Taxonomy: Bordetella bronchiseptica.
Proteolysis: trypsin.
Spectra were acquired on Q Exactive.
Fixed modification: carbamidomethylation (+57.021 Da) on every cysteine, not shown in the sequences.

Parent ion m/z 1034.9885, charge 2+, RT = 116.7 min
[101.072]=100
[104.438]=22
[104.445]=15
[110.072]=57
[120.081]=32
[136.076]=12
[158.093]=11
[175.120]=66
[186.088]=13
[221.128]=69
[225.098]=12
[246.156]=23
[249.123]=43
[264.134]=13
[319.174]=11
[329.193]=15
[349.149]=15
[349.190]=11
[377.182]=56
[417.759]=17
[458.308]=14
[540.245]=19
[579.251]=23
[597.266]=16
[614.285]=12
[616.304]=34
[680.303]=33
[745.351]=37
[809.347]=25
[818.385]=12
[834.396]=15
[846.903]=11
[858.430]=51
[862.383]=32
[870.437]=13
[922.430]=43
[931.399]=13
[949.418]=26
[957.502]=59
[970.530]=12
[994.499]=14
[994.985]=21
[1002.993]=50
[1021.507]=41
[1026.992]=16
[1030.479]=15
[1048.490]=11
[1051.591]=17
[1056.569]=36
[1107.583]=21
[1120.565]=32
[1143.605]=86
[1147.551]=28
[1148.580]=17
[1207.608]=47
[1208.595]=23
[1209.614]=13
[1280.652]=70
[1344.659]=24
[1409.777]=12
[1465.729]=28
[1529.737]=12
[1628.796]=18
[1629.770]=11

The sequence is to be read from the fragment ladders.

The precursor, m/z 1034.9885 with charge state 2+, has neutral mass 2067.962 Da.

Take water plus a proton (19.018) as the start and read the y series from the C-terminus:
y1 175.120: +156.102 = R
y2 246.156: +71.036 = A
y(n) 579.251: +333.095 = maybe M(+15.99) + W; order not shown
y(n) 680.303: +101.052 = T
y(n) 809.347: +129.044 = E
y(n) 922.430: +113.083 = L/I
y(n) 1021.507: +99.077 = V
y(n) 1120.565: +99.058 = V
y(n) 1207.608: +87.043 = S
y(n) 1344.659: +137.051 = H
y(n) 1529.737: +185.078 = maybe A + N, or G + Q; order not shown
Taking the last y ion from MH+ leaves 539.23 = residues not identified by this step

Take a proton (1.007) as the start and read the b series from the N-terminus:
b2 249.123: +248.116 = maybe F + T; order not shown
b3 377.182: +128.059 = Q
b4 540.245: +163.063 = Y
b5 597.266: +57.021 = G
b7 862.383: +265.117 = maybe H + Q; order not shown
b8 949.418: +87.035 = S
b9 1048.490: +99.072 = V
b10 1147.551: +99.061 = V

Joining the ladders at b 597.266 and y 1344.659: 128.05 = Q

Sequence with mass gaps: [248.116 Da]QYGQHSVVLET[333.095 Da]AR. L stands for leucine or isoleucine, which have the same mass.

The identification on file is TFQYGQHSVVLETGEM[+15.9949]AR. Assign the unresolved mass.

The gap of 248.116 is TF, calculated 248.116.
The gap of 333.095 is GEM[+15.9949], calculated 333.099.
Calculated mass 2067.968 Da; observed 2067.962 Da.

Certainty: 0.99
What each peak is: {"imm. Q": 101.072, "y11-CH4SO": 1143.605, "y12-CH4SO": 1280.652, "a2": 221.128, "y1": 175.120, "y9-CH4SO": 957.502, "imm. H": 110.072, "b3": 377.182, "y8-CH4SO": 858.430, "precursor-CH4SO²⁺": 1002.993, "y11": 1207.608, "y8": 922.430, "b2": 249.123, "y9": 1021.507, "y7-CH4SO": 745.351, "y10-CH4SO": 1056.569, "y6-CH4SO": 616.304, "y6": 680.303, "imm. F": 120.081, "y10": 1120.565, "b7": 862.383, "b10": 1147.551, "b8": 949.418, "y7": 809.347, "y12": 1344.659, "y5": 579.251, "y2": 246.156, "b4": 540.245, "y15-CH4SO": 1628.796, "b5": 597.266, "int. QYG": 349.149, "y3-CH4SO": 329.193, "b9-H2O": 1030.479, "b8-H2O": 931.399, "int. GQ": 186.088, "y14": 1529.737, "imm. Y": 136.076, "int. HS": 225.098, "y1-NH3": 158.093, "b9": 1048.490, "y15²⁺": 846.903, "a3": 349.190}